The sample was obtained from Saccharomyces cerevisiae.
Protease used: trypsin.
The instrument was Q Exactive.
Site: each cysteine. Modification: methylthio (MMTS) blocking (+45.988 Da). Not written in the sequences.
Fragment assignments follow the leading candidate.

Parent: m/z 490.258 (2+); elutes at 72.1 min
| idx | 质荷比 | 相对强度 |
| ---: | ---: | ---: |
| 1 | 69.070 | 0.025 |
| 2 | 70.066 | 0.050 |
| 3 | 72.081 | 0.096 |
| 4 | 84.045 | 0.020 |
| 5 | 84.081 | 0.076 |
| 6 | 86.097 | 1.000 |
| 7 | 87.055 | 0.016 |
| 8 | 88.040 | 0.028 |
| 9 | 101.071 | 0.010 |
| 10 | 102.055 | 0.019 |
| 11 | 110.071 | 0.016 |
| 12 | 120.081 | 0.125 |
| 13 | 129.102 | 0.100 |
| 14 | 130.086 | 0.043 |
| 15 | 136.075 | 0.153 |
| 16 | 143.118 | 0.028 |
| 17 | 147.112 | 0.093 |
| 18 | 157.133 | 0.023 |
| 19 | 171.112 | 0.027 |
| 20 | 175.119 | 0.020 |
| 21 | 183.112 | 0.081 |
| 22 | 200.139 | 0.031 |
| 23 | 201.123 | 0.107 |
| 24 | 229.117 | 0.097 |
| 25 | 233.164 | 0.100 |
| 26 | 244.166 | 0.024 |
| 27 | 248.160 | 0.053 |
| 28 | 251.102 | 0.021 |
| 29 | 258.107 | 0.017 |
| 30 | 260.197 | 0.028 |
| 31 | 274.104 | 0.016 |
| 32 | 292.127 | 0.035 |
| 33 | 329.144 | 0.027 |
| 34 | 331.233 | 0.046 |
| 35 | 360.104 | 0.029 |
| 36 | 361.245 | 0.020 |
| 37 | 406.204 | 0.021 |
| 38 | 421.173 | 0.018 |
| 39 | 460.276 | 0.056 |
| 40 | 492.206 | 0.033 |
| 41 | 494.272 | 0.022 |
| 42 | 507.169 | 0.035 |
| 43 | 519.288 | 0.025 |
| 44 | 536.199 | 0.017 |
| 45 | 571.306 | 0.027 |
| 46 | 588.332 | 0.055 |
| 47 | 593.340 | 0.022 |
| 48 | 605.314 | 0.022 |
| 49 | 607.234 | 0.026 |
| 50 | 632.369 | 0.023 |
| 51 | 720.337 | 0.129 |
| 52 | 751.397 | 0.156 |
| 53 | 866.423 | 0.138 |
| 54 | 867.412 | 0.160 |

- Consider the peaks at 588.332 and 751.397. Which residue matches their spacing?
  The gap equals 163.065 and corresponds to tyrosine (Y), which has a residue mass of 163.063.

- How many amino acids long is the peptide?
  Length: 8 residues.

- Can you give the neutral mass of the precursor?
  Neutral mass = 2 × (m/z − 1.00728) = 978.501 Da.

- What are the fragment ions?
  84.05 is immonium E-H2O, 84.08 is immonium K-NH3, 86.10 is immonium L/I, 88.04 is immonium D, 101.07 is immonium Q, 102.06 is immonium E, 129.10 is y(1)-H2O, 130.09 is y(1)-NH3, 136.08 is immonium Y, 147.11 is y(1), 201.12 is a(2), 229.12 is b(2), 258.11 is int(QE), 260.20 is y(2), 292.13 is int(YQ), 329.14 is int(QEA), 331.23 is y(3), 421.17 is int(YQE), 460.28 is y(4), 492.21 is int(YQEA), 536.20 is int(DYQE), 571.31 is y(5)-NH3, 588.33 is y(5), 751.40 is y(6), 866.42 is y(7)

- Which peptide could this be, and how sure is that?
  - LDYQEALK (99%)

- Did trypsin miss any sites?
  It has none.

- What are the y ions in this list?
  y1, y2, y3, y4, y5, y6 and y7.